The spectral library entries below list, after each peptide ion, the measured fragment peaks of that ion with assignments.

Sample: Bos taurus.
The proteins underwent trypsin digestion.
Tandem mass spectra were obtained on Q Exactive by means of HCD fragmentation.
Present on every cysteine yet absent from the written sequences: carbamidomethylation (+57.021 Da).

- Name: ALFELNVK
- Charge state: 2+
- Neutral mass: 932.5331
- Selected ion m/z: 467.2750
> 147.113|355 (y1+)
> 157.134|506 (a2+)
> 171.112|85
> 173.128|121
> 185.128|104 (b2+)
> 187.145|596
> 201.123|161
> 215.139|225
> 215.881|95
> 215.902|999
> 228.134|95
> 233.164|129
> 244.166|211
> 248.160|138
> 249.128|81
> 249.159|441
> 277.119|89
> 303.962|112
> 304.002|160
> 360.225|97 (y3+)
> 366.198|117
> 366.699|340 (y6-NH3++)
> 368.119|143
> 410.215|271
> 473.307|138 (y4+)
> 504.249|91
> 542.292|103
> 594.331|163
> 602.349|193 (y5+)
> 607.324|242
> 656.339|319
> 673.317|108
> 720.406|758
> 731.384|88
> 732.393|99 (y6-NH3+)
> 749.421|464 (y6+)
> 769.407|177
> 819.425|123
> 861.424|107
> 892.322|84
How sure: 0.95

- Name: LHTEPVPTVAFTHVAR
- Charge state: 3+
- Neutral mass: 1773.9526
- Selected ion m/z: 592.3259
> 147.113|57
> 169.134|77
> 175.119|68 (y1+)
> 197.129|71
> 199.180|83
> 216.729|79
> 223.156|59 (a2+)
> 225.123|164
> 234.124|77
> 242.150|610
> 244.166|85
> 249.160|110
> 251.150|298 (b2+)
> 258.123|81
> 277.154|78
> 313.187|328
> 371.207|66
> 386.217|424
> 471.272|90
> 481.243|80 (b4+)
> 499.266|95
> 526.767|68
> 549.807|216 (y10++)
> 572.279|766
> 583.336|117 (y5+)
> 677.363|138 (b6+)
> 685.363|555
> 730.401|202 (y6+)
> 766.352|70
> 767.356|75
> 794.396|62
> 801.440|222 (y7+)
> 857.448|96 (b8-H2O+)
> 871.443|490
> 873.461|77
> 900.508|84 (y8+)
> 907.483|82
> 942.480|999
> 1001.552|68 (y9+)
> 1098.608|220 (y10+)
How sure: 0.99